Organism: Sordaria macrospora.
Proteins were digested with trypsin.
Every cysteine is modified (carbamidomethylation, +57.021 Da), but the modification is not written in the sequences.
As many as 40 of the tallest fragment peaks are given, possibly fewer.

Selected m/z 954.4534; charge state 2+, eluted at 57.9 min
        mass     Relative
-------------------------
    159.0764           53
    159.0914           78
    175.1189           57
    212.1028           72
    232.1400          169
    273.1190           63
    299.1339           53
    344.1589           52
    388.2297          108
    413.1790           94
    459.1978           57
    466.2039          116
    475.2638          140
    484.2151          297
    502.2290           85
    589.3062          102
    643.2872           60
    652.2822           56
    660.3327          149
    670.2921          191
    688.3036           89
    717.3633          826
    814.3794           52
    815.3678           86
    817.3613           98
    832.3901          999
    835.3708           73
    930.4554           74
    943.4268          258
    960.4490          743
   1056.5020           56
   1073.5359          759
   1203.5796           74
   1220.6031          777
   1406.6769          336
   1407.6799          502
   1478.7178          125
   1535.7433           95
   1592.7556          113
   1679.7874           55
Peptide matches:
  GTASGGAWFLQN[+0.9840]GANSGVGR | 99%
Theoretical neutral mass: 1906.8922 Da; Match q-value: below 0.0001; Source protein: enoyl-[acyl-carrier-protein] reductase (SMACR_01336, A0A8S8ZWC3); Position in protein: 225-244; Organism: Sordaria macrospora
What each peak is: y(1) 175.1189, y(2) 232.1400, y(4) 388.2297, y(5) 475.2638, y(6) 589.3062, y(8) 717.3633, y(9) 832.3901, y(10) 960.4490, y(11) 1073.5359, y(12) 1220.6031, y(13) 1406.6769, b(2) 159.0764, b(7) 502.2290, b(8) 688.3036, b(9) 835.3708, y(9)-H2O 814.3794, y(9)-NH3 815.3678, y(10)-NH3 943.4268, y(11)-NH3 1056.5020, y(12)-NH3 1203.5796, b(3)-H2O 212.1028, b(4)-H2O 299.1339, b(6)-H2O 413.1790, b(7)-H2O 484.2151, b(8)-H2O 670.2921, b(9)-H2O 817.3613, b(10)-H2O 930.4554, int ANS 273.1190, Imm-W 159.0914, y(13) iso1 1407.6799